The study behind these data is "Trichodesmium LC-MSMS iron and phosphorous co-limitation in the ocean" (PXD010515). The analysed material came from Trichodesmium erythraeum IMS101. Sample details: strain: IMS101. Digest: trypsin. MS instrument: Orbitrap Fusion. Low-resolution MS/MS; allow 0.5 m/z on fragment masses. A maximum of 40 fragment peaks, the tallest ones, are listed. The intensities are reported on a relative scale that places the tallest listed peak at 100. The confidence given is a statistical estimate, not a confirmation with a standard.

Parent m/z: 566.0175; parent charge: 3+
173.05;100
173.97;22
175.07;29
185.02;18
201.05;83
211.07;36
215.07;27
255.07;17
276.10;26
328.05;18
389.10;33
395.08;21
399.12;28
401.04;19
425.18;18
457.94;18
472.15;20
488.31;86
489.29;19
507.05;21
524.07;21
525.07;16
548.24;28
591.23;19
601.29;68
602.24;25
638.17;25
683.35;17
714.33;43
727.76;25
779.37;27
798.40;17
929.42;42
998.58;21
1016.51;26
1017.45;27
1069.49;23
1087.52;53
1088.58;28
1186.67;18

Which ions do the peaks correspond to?
173.05 a2, 488.31 y4, 201.05 b2, 601.29 y5, 1087.52 y11, 714.33 y6, 929.42 y9, 389.10 y3, 175.07 y1, 1088.58 y11 M+1, 548.24 b12++, 276.10 y2, 1016.51 y10, 602.24 y5 M+1, 591.23 b6-H2O, 489.29 y4 M+1, 1186.67 y12, 798.40 y7-NH3

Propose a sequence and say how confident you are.
SIVPLVASGGTLLVITR
Match probability: 0.99

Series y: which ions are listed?
y1, y2, y3, y4, y5, y6, y9, y10, y11 and y12.

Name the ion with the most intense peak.
The m/z 173.05 peak is a2, meaning the first 2 residues (SI), charge 1+, minus CO.

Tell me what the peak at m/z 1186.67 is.
The peak at m/z 1186.67 is y12: the last 12 residues (VASGGTLLVITR), charge 1+.